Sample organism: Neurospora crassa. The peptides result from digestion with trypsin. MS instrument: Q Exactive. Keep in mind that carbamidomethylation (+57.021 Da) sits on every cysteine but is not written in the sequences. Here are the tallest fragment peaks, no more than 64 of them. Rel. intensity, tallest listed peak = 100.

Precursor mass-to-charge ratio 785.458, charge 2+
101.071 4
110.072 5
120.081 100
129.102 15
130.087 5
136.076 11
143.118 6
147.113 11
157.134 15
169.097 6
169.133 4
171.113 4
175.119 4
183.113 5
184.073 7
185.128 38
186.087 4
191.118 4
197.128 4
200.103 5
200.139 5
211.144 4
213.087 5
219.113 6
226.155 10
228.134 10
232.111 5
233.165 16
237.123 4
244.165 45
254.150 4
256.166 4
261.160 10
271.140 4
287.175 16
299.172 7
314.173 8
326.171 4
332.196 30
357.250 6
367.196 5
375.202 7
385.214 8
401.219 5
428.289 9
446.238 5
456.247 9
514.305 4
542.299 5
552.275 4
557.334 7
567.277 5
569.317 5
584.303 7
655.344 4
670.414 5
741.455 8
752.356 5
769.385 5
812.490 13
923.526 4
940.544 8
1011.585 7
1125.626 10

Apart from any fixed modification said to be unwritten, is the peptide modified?
No, nothing to report.

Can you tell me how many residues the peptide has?
Residues: 15.

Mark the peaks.
120.081 = F immonium | 244.165 = y(2) | 185.128 = b(2) | 332.196 = b(3) | 233.165 = int. FL-CO | 157.134 = a(2) | 129.102 = y(1)-H2O | 812.490 = y(8) | 147.113 = y(1) | 226.155 = y(2)-H2O | 1125.626 = y(11) | 228.134 = int. LN | 261.160 = int. FL | 428.289 = y(4) | 314.173 = int. ALE | 741.455 = y(7) | 940.544 = y(9) | 1011.585 = y(10) | 375.202 = int. FLN | 299.172 = int. LNA | 557.334 = y(5) | 357.250 = y(3) | 219.113 = int. AF | 200.139 = int. LN-CO | 670.414 = y(6) | 542.299 = b(5)-NH3 | 130.087 = y(1)-NH3 | 446.238 = int. AFLN | 200.103 = int. AQ | 186.087 = int. NA | 101.071 = Q immonium | 923.526 = y(9)-NH3 | 211.144 = int. LP | 271.140 = int. AQA | 191.118 = int. AF-CO | 256.166 = int. AAL

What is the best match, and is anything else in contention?
LAFLNAQAALEALPK, 99%

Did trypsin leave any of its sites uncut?
Count: 0.

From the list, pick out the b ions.
b2 and b3.